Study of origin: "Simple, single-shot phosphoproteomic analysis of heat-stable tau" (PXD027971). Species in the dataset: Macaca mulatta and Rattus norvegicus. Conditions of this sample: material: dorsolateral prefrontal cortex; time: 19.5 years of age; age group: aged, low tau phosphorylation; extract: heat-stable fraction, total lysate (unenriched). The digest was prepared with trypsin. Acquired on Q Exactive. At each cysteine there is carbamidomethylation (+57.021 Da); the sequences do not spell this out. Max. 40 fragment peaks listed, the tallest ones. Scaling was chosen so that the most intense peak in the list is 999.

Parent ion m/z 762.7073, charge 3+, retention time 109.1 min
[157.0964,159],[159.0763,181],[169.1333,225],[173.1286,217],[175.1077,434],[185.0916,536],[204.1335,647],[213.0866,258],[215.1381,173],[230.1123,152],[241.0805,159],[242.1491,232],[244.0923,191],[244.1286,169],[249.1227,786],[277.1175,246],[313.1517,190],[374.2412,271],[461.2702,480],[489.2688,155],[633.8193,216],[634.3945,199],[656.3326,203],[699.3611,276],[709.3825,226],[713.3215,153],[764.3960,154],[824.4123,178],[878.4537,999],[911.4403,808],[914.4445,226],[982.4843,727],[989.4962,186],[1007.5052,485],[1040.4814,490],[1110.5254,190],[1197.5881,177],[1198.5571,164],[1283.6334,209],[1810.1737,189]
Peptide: TTQETIDKTASQASDTFSGIGK (confidence 0.90)
Modified residues: none
Chemical formula: C95H156N26O39
Calculated monoisotopic mass: 2285.1023 Da
Precursor mass error: -1.0 ppm
Explained intensity: 53%
Bonds covered: 9 of 21
Precursor neutral mass: 2285.100 Da
Labelled peaks: 159.0763: AS internal, 175.1077: a2, 185.0916: b2-H2O, 204.1335: y2, 215.1381: TI internal, 230.1123: TQ internal, 244.1286: DK internal, 249.1227: TF internal, 313.1517: b3-H2O, 374.2412: y4, 461.2702: y5, 656.3326: b6-H2O, 709.3825: y7, 824.4123: y8, 911.4403: y9, 982.4843: y10, 1110.5254: y11, 1197.5881: y12